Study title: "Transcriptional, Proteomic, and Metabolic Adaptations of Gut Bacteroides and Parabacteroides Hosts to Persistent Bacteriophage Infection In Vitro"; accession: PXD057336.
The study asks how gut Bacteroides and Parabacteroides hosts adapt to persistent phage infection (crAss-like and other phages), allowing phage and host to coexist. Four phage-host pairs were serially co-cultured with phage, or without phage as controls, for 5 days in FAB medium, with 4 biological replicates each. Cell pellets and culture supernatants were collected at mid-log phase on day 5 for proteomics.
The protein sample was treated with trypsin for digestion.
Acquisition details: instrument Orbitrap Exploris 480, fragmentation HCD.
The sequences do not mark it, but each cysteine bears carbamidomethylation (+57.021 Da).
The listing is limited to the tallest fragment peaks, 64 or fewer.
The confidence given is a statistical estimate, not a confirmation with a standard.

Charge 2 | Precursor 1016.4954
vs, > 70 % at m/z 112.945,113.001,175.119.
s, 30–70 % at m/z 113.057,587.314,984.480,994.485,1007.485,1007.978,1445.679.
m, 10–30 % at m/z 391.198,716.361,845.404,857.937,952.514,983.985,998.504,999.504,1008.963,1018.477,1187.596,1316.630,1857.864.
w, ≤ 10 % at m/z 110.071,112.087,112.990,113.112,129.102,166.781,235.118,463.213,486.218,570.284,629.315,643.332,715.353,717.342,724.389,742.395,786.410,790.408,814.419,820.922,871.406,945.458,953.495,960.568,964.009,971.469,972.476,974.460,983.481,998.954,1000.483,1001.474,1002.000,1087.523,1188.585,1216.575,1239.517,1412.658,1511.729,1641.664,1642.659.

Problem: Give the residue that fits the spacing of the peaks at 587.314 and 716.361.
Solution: Between the peaks lies a gap of 129.047, matching glutamate (E), for which the residue mass is 129.043.

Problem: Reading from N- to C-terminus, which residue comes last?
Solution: Arginine, i.e. R.

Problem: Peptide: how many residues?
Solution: Peptide length = 18 residues.

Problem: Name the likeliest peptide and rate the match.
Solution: TSESVVGRELEEEPSIDR
Estimated probability: 99%

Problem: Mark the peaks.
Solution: 112.087 R-NH3 immonium, 175.119 y1, 486.218 b5-H2O, 570.284 y5-NH3, 587.314 y5, 715.353 y12 2+, 716.361 y6, 814.419 y14 2+, 845.404 y7, 857.937 y15 2+, 945.458 b9, 974.460 y8, 1007.485 p-H2O 2+, 1007.978 p-NH3 2+, 1087.523 y9, 1187.596 b11, 1216.575 y10, 1316.630 b12, 1412.658 y12-NH3, 1445.679 b13, 1511.729 y13-NH3, 1857.864 b17

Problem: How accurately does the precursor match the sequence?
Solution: The error is +0.3 ppm relative to the theoretical m/z of 1016.4951.

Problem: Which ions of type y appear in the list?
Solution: y1, y5, y6, y7, y8, y9, y10, y12, y14 and y15.